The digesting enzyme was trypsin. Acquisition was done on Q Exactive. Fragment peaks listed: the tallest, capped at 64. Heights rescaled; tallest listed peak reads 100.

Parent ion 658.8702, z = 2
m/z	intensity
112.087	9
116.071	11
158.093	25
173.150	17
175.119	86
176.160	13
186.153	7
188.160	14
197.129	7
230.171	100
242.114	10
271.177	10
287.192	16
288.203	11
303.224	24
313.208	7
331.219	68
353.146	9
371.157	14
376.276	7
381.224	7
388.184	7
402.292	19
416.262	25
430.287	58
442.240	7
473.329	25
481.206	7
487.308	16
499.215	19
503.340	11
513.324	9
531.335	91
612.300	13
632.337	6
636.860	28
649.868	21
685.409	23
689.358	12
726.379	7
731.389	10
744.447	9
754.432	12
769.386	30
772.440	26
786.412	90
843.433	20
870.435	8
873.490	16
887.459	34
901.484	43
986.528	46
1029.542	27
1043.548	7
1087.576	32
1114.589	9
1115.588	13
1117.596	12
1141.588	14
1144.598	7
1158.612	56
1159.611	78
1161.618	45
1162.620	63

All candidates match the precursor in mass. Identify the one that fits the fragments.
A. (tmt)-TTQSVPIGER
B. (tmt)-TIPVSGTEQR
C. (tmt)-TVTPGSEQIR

C, peptide (tmt)-TVTPGSEQIR.

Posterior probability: 99%
Fragment annotation: 230.17 is cleaved tag | 531.34 is b3 | 786.41 is y7 | 175.12 is y1 | 331.22 is b1 | 430.29 is b2 | 986.53 is y9 | 901.48 is b7 | 887.46 is y8 | 769.39 is y7-NH3 | 1029.54 is b8 | 772.44 is b6 | 158.09 is y1-NH3 | 416.26 is y3 | 303.22 is a1 | 685.41 is b5 | 649.87 is prec-H2O++ | 499.22 is internal-PGSEQ | 402.29 is a2 | 873.49 is a7 | 371.16 is internal-PGSE | 612.30 is internal-PGSEQI | 754.43 is b6-H2O | 689.36 is y6 | 288.20 is y2 | 503.34 is a3 | 242.11 is internal-PGS | 271.18 is y2-NH3 | 513.32 is b3-H2O | 744.45 is a6 | 112.09 is Imm-R-NH3 | 870.44 is y8-NH3 | 632.34 is y5